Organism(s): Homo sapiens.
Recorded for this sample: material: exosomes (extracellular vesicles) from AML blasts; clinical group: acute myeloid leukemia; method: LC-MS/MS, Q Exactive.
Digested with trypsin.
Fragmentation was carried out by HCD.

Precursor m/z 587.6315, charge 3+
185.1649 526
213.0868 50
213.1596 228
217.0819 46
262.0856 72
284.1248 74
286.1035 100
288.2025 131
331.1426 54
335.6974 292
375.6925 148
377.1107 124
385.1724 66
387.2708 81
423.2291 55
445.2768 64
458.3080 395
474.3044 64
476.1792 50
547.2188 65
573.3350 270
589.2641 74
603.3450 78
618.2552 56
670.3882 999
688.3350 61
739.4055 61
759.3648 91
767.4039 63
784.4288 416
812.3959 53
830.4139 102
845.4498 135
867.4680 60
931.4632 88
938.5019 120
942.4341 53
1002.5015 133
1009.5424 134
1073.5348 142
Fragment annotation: 288.2025 (y2) | 387.2708 (y3) | 458.3080 (y4) | 573.3350 (y5) | 670.3882 (y6) | 335.6974 (y6++) | 784.4288 (y7) | 931.4632 (y8) | 1002.5015 (y9) | 1073.5348 (y10) | 213.1596 (b2) | 589.2641 (b5) | 688.3350 (b6) | 759.3648 (b7) | 830.4139 (b8) | 767.4039 (y7-NH3) | 867.4680 (y8-CH4SO) | 938.5019 (y9-CH4SO) | 1009.5424 (y10-CH4SO) | 812.3959 (b8-H2O) | 185.1649 (a2) | 213.0868 (int. PD) | 217.0819 (int. TD) | 262.0856 (int. M[Oxidation]N) | 284.1248 (int. PDA) | 331.1426 (int. C[Carbamidomethyl]VA) | 377.1107 (int. TDC[Carbamidomethyl]) | 476.1792 (int. VTDC[Carbamidomethyl])
ID: LVTDC[Carbamidomethyl]VAAM[Oxidation]NPDAVLR (confidence 99%)
PTMs: carbamidomethylation on C5 and oxidation on M9
Formula: C73H125N21O25S2
Precursor error: +7.4 ppm
Backbone bonds with an ion: 11 of 15
From protein: 3'(2'),5'-bisphosphate nucleotidase 1 (BPNT1, O95861)
Order not fixed by the main ion series: L1-V2, T3-C5, L15-R16